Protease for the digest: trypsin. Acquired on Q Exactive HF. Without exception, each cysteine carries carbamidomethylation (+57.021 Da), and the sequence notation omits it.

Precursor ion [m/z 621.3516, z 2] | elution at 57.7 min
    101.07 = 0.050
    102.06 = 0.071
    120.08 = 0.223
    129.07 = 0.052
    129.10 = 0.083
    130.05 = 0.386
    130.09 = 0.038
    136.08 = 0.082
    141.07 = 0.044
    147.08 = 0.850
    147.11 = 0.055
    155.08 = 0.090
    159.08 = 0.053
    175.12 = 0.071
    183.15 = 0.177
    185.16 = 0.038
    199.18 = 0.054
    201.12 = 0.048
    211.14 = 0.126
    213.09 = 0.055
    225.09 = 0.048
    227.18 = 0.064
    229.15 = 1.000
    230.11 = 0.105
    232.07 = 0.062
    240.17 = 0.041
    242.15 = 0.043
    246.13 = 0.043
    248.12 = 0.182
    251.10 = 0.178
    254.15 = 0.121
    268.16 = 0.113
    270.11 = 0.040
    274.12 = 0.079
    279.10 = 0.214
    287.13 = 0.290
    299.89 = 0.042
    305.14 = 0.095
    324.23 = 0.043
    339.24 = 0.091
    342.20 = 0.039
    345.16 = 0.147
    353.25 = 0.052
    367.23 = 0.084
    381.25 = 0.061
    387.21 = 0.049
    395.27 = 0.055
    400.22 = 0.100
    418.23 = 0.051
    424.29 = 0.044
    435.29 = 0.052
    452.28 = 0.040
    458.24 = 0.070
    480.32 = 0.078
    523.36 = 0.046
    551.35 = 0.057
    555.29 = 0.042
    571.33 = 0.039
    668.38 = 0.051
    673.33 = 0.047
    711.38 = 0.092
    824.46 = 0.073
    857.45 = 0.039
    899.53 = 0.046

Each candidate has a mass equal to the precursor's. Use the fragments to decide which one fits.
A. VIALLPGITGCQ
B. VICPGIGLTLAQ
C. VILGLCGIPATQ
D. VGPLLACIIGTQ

Option D. Number of matched b and y ions: 1 for A, 1 for B, 2 for C and 10 for D.

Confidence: confident, 99%
Fragment ions: 147.08 = y1 +Q, 248.12 = y2 +T, 305.14 = y3 +G, 418.23 = y4 +I, 254.15 = b3 +VGP, 367.23 = b4 +L, 480.32 = b5 +L, 551.35 = b6 +A, 711.38 = b7 +C, 824.46 = b8 +I, 129.07 = y1-H2O, 130.05 = y1-NH3, 230.11 = y2-H2O, 287.13 = y3-H2O, 400.22 = y4-H2O, 673.33 = y6-H2O, 857.45 = y8-H2O, 129.10 = a2, 339.24 = a4, 523.36 = a6, 268.16 = int. GPL, 324.23 = int. PLL, 345.16 = int. LAC, 381.25 = int. GPLL, 387.21 = int. CII, 395.27 = int. PLLA, 458.24 = int. LLAC, 555.29 = int. PLLAC, 668.38 = int. PLLACI, 101.07 = imm Q